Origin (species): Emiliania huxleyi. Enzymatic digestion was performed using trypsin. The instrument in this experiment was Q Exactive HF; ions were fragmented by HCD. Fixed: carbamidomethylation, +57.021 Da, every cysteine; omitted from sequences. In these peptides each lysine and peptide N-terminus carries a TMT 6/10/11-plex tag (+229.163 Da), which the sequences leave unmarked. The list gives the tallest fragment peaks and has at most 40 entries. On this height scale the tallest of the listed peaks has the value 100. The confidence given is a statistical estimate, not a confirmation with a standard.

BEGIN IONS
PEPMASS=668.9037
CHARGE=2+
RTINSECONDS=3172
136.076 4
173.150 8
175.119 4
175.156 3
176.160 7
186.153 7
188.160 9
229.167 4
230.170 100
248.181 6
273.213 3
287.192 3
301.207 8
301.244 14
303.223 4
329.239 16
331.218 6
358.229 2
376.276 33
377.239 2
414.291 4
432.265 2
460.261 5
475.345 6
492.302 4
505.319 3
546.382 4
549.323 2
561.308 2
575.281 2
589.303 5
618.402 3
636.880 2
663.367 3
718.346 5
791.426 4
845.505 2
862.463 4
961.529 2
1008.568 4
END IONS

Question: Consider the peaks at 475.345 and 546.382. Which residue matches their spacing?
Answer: The separation is 71.037, consistent with alanine (A) at residue mass 71.037.

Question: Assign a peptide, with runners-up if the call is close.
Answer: VYGNQAVK (99%)

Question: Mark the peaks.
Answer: y1 at 376.276, y2 at 475.345, y3 at 546.382, y6 at 845.505, y7 at 1008.568, b1 at 329.239, b2 at 492.302, b3 at 549.323, b4 at 663.367, b5 at 791.426, b6 at 862.463, b7 at 961.529, a1 at 301.244, imm Y at 136.076, tag ion at 230.170

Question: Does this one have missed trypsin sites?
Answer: No missed sites.

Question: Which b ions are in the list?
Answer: b1, b2, b3, b4, b5, b6 and b7.

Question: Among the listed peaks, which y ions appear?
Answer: y1, y2, y3, y6 and y7.